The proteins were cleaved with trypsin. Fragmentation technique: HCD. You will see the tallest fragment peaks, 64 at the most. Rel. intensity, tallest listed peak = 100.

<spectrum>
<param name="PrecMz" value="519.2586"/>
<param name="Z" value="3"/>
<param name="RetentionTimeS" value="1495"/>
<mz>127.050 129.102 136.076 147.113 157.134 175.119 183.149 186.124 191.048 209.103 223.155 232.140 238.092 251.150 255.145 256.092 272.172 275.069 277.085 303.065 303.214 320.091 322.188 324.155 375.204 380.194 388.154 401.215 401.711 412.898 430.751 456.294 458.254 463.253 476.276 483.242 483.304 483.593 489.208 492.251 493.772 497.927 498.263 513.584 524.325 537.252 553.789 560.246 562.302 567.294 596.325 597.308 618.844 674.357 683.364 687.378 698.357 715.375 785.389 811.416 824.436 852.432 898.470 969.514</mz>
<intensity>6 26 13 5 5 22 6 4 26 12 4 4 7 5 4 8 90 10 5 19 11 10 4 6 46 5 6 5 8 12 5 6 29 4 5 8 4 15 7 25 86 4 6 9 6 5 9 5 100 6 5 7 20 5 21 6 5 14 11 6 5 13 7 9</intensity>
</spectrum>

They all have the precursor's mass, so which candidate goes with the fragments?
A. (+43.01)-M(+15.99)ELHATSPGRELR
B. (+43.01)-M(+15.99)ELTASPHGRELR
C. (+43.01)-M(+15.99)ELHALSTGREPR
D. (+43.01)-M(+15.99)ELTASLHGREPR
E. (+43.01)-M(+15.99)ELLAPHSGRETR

(C)
Matched b and y ions stand at 8 for A, 6 for B, 11 for C, 8 for D and 6 for E.

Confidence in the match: 99%
Assignments: 562.302 y10++; 272.172 y2; 493.772 y9++; 375.204 y10+++; 458.254 y8++; 191.048 b1; 175.119 y1; 683.364 y12++; 618.844 y11++; 209.103 int. HA; 412.898 y11+++; 785.389 y7-NH3; 320.091 b2; 513.584 precursor-NH3+++; 553.789 y10-NH3++; 969.514 y9-NH3; 256.092 b2-CH4SO; 401.711 y7++; 898.470 y8-NH3; 597.308 y5-NH3; 498.263 precursor-CH4SO+++ iso1; 380.194 int. ELH; 698.357 y6-NH3; 401.215 y3; 251.150 int. LH; 674.357 y12-H2O++; 596.325 y5-H2O; 497.927 precursor-CH4SO+++; 322.188 int. LHA; 223.155 int. LH-CO; 255.145 y2-NH3